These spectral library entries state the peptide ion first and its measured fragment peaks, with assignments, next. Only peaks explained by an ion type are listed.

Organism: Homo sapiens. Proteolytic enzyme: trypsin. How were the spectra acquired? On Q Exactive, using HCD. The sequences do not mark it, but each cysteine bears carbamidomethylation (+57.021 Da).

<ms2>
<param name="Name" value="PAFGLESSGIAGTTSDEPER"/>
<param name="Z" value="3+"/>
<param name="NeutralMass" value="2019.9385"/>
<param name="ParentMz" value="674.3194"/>
<mz_array>120.08 129.07 141.10 143.12 158.09 169.10 171.11 175.12 199.11 227.10 373.19 384.19 401.21 486.27 522.73 530.26 615.31 645.28 668.32 732.31 828.39 833.36 846.40 934.41 959.48 991.43 1030.52 1044.46 1062.46</mz_array>
<intensity_array>45 11 37 20 15 42 16 80 13 19 18 20 68 21 11 48 25 34 100 57 15 49 46 16 27 62 16 20 31</intensity_array>
<label>"immonium F" "int AG" "a2+" "int GL-CO" "y1-NH3+" "b2+" "int GL" "y1+" "int EP-CO" "int EP" "b4+" "y3-NH3+" "y3+" "b5+" "y10-H2O++" "y4+" "b6+" "y5+" "p-H2O+++" "y6+" "b9-H2O+" "y7+" "b9+" "y8+" "b10+" "y9+" "b11+" "y10-H2O+" "y10+"</label>
</ms2>
Estimated confidence: 0.99

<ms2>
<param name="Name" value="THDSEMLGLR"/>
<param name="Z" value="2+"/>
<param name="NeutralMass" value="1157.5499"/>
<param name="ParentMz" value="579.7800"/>
<mz_array>110.07 112.09 143.12 158.09 171.11 175.12 211.12 217.08 221.10 239.11 253.09 271.18 314.10 328.20 332.11 336.13 345.22 354.14 458.31 529.26 570.77 589.35 718.39 805.42 902.44 920.45</mz_array>
<intensity_array>100 4 5 10 4 25 9 6 8 52 12 3 9 5 9 4 6 10 4 19 7 10 6 30 3 73</intensity_array>
<label>"immonium H" "immonium R-NH3" "int LG-CO" "y1-NH3+" "int LG" "y1+" "a2+" "int SE" "b2-H2O+" "b2+" "int HD" "y2-NH3+" "int DSE-H2O" "y3-NH3+" "int DSE" "b3-H2O+" "y3+" "b3+" "y4+" "y9++" "p-H2O++" "y5+" "y6+" "y7+" "y8-H2O+" "y8+"</label>
</ms2>
Estimated confidence: 0.99

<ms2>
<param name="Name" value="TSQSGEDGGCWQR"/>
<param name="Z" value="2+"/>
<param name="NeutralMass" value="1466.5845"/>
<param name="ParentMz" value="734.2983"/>
<mz_array>159.09 161.09 171.08 175.12 187.07 188.10 189.09 198.09 216.10 275.08 286.15 299.13 303.18 317.14 404.18 489.26 631.25 640.26 649.29 705.26 706.30 725.29 763.33 878.35 1007.40 1064.42 1151.45 1262.49</mz_array>
<intensity_array>15 25 28 53 15 12 18 12 26 10 12 16 24 10 15 20 18 38 11 11 21 43 93 59 19 69 100 10</intensity_array>
<label>"immonium W" "a2+" "b2-H2O+" "y1+" "int GE" "int SQ-CO" "b2+" "int SQ-H2O" "int SQ" "int GGC" "y2-NH3+" "b3-H2O+" "y2+" "b3+" "b4+" "y3+" "y11-H2O++" "y11++" "y4+" "b7+" "y5+" "p-H2O++" "y6+" "y7+" "y8+" "y9+" "y10+" "y11-NH3+"</label>
</ms2>
Estimated confidence: 0.99

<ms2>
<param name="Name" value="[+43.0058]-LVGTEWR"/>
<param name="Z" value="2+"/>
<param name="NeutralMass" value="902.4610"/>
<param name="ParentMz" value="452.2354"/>
<mz_array>112.09 129.10 131.08 141.07 157.10 158.09 159.08 159.09 175.12 228.17 240.13 256.17 258.14 313.19 315.65 344.17 361.20 365.19 374.19 443.23 472.23 490.24 591.29 630.30 648.31 747.38</mz_array>
<intensity_array>2 96 2 4 81 6 2 17 16 2 2 15 1 3 3 8 24 4 3 5 1 7 10 15 100 48</intensity_array>
<label>"immonium R-NH3" "a1+" "int GT-CO" "int GT-H2O" "b1+" "y1-NH3+" "int GT" "immonium W" "y1+" "a2+" "int VGT-H2O" "b2+" "int VGT" "b3+" "y5-H2O++" "y2-NH3+" "y2+" "y6-H2O++" "y6++" "p-H2O++" "y3-H2O+" "y3+" "y4+" "y5-H2O+" "y5+" "y6+"</label>
</ms2>
Estimated confidence: 0.85